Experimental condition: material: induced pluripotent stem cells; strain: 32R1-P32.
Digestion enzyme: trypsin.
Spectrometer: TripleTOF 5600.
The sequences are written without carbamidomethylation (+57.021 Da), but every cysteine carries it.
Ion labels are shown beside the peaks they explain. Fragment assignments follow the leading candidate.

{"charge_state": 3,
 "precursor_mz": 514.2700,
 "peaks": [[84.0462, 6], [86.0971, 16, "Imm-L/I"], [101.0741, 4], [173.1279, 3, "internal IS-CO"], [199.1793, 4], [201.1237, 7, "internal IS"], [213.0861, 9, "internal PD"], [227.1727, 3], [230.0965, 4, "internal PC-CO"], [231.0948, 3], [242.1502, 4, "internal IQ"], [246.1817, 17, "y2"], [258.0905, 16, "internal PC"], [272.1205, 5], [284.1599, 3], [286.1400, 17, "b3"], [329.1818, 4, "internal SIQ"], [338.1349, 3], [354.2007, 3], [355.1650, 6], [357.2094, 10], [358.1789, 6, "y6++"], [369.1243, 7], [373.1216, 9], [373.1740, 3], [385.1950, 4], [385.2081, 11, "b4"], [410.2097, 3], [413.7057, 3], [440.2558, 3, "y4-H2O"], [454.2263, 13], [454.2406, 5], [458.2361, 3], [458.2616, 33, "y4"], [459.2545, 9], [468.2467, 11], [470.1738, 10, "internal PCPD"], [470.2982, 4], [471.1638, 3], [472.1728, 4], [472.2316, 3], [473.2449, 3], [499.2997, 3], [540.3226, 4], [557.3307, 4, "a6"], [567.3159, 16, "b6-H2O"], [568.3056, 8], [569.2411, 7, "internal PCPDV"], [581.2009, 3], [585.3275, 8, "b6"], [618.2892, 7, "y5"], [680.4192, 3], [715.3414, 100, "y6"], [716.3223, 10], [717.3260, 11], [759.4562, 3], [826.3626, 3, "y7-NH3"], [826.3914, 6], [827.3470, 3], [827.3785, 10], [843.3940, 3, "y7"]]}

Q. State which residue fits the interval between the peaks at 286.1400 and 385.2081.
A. The separation is 99.0681, consistent with valine (V) at residue mass 99.0684.

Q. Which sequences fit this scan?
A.
1. LGDVISIQPCPDVK, 99%

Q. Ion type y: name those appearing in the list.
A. y2, y4, y5, y6 and y7.

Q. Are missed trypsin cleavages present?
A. There are none.

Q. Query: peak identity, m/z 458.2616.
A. You are looking at y4 at m/z 458.2616, which corresponds to the last 4 residues (PDVK), charge 1+.